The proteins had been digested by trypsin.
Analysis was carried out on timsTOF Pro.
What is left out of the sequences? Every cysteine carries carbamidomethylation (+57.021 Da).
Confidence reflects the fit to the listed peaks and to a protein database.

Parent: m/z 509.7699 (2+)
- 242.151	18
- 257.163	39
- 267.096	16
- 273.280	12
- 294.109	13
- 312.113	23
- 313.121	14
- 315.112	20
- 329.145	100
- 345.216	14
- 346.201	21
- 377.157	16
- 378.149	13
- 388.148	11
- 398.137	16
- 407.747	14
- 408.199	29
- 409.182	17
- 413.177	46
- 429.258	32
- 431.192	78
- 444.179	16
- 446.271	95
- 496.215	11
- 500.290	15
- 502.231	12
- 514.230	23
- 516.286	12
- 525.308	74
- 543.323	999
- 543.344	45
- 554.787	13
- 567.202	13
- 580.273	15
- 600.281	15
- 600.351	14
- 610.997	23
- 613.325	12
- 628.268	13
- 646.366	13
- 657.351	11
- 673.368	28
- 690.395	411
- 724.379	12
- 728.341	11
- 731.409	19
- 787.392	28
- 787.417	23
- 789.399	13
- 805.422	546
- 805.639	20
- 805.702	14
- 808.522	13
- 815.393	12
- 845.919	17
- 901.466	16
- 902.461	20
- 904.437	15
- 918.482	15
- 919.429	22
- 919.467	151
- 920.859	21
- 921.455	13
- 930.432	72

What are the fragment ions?
  257.163 y2-NH3
  312.113 b3-NH3
  329.145 b3
  446.271 y4
  525.308 y5-H2O
  543.323 y5
  673.368 y6-NH3
  690.395 y6
  787.417 y7-H2O
  805.422 y7
  901.466 y8-H2O
  919.467 y8

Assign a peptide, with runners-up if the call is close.
VNDFPTAVR (99%)

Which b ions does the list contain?
b3.

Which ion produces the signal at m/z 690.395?
The peak at m/z 690.395 belongs to y6, i.e. the last 6 residues (FPTAVR), charge 1+.

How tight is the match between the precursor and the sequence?
Calc. m/z 509.7694, error +0.9 ppm.

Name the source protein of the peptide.
Cytochrome c oxidase subunit 6, mitochondrial (cox6, Q9UTF6), residues 93 to 101.